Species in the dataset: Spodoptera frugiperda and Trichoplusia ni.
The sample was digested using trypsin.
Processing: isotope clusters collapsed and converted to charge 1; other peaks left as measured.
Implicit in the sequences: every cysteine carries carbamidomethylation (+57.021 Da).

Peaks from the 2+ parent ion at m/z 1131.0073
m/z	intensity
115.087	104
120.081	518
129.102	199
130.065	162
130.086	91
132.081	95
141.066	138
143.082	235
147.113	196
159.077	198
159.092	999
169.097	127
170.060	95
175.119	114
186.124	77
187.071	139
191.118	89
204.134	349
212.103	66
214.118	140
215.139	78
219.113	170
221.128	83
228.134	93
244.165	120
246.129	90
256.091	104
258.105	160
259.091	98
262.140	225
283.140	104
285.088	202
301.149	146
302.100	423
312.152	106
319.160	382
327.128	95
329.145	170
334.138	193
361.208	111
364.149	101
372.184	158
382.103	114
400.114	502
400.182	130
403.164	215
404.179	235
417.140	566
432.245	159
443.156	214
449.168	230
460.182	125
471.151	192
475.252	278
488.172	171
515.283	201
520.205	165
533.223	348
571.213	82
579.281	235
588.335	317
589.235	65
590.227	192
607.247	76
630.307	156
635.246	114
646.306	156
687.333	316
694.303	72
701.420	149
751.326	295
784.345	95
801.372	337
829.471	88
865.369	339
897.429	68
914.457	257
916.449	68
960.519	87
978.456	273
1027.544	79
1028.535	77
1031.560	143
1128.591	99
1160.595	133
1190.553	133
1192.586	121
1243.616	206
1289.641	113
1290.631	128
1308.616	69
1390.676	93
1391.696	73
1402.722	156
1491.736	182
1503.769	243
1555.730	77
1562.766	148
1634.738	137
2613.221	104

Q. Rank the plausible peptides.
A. WDDAFATFDTLLNGDM[+15.9949]IDGK (prob. 0.99)

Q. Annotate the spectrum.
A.
- Imm-F, 120.081
- y1-H2O, 129.102
- y1-NH3, 130.086
- y1, 147.113
- Imm-W, 159.092
- y2-H2O, 186.124
- y2, 204.134
- y3-H2O, 301.149
- DDA internal, 302.100
- y3, 319.160
- DAF internal, 334.138
- TFD internal, 364.149
- LNGD internal, 400.182
- b3, 417.140
- y4, 432.245
- DDAF internal, 449.168
- a4, 460.182
- b4, 488.172
- y5-CH4SO, 515.283
- y5, 579.281
- a5, 607.247
- y6-CH4SO, 630.307
- b5, 635.246
- y7-CH4SO, 687.333
- y6, 694.303
- y7, 751.326
- y8-CH4SO, 801.372
- y8, 865.369
- y9-CH4SO, 914.457
- y9, 978.456
- y10-CH4SO, 1027.544
- y11-CH4SO, 1128.591
- y11, 1192.586
- y12-CH4SO, 1243.616
- y13-CH4SO, 1390.676
- y14-CH4SO, 1491.736
- y14, 1555.730
- y15-CH4SO, 1562.766

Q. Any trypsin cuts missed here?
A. The peptide contains none.